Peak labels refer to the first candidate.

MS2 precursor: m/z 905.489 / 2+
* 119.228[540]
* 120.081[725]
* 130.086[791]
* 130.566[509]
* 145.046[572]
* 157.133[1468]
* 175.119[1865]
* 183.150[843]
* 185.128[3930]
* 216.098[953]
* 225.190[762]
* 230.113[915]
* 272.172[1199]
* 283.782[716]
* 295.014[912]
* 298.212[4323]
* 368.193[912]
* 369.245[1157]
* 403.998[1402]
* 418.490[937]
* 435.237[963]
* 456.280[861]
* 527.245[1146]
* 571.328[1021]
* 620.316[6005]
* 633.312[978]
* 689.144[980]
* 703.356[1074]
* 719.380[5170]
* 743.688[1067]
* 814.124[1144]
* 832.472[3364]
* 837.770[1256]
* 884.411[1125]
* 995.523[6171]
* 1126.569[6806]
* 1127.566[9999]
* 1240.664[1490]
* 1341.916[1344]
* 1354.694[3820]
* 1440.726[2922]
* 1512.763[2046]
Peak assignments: y(1) at 175.119, y(2) at 272.172, y(3) at 435.237, y(5) at 620.316, y(6) at 719.380, y(7) at 832.472, y(8) at 995.523, y(9) at 1126.569, y(12) at 1440.726, b(2) at 185.128, b(3) at 298.212, b(4) at 369.245, b(5) at 456.280, a(2) at 157.133, y(9) isotope at 1127.566
Candidate: AIIASNIMYIVGQYPR picked at isotope +1, probable
Modified residues: none
Molecular formula: C83H133N21O22S
Share of listed intensity explained: 65%
Backbone bonds with an ion: 12 of 15
Order not shown by the fragments: A1-I2, N6-I7, G12-Q13

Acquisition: Taxonomy: Homo sapiens. Proteolysis was carried out with trypsin. Fragment ions were generated by HCD.